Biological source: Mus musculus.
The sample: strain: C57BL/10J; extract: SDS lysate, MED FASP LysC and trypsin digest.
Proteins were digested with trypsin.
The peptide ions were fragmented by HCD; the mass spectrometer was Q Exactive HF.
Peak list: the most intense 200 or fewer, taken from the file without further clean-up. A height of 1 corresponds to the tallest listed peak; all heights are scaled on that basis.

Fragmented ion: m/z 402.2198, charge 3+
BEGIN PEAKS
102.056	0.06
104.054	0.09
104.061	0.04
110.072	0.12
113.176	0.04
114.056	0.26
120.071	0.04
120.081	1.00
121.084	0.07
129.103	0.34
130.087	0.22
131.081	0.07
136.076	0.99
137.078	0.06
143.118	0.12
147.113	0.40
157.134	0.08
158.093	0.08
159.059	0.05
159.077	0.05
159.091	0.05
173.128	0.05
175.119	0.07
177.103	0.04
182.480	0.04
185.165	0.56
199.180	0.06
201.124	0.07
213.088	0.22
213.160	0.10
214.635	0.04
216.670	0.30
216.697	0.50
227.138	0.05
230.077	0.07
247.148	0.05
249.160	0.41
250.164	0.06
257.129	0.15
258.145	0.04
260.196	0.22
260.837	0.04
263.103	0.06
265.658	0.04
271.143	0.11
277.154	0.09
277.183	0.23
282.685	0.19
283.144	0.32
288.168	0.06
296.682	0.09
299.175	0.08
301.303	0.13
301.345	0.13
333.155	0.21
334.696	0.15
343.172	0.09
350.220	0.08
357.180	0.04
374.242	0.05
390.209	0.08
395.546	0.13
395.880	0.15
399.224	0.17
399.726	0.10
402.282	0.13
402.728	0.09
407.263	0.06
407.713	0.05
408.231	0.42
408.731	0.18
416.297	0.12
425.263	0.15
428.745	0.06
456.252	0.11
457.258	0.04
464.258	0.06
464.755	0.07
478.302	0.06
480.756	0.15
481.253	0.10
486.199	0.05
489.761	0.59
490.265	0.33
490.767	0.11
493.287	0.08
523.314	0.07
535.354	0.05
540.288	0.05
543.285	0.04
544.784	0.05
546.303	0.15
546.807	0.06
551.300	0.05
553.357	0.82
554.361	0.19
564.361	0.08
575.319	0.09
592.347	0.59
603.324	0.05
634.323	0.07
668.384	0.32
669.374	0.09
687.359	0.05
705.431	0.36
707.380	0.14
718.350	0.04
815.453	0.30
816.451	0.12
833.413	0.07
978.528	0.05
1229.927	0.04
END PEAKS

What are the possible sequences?
1. (+42.01)-ALYFDHRIK - 0.99

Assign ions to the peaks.
110.072 -> imm(H), 114.056 -> b1, 120.081 -> imm(F), 121.084 -> imm(F)+i, 129.103 -> y1-H2O, 130.087 -> y1-NH3, 136.076 -> imm(Y), 137.078 -> imm(Y)+i, 147.113 -> y1, 227.138 -> b2, 249.160 -> internal LY-CO, 250.164 -> internal LY-CO+i, 260.196 -> y2, 263.103 -> internal FD, 277.154 -> internal LY, 277.183 -> y4^2, 334.696 -> y5^2, 399.224 -> y6-H2O^2, 399.726 -> y6-H2O^2+i, 408.231 -> y6^2, 408.731 -> y6^2+i, 416.297 -> y3, 480.756 -> y7-H2O^2, 481.253 -> y7-H2O^2+i, 489.761 -> y7^2, 490.265 -> y7^2+i, 490.767 -> y7^2+2i, 546.303 -> y8^2, 546.807 -> y8^2+i, 553.357 -> y4, 554.361 -> y4+i, 668.384 -> y5, 815.453 -> y6, 816.451 -> y6+i, 978.528 -> y7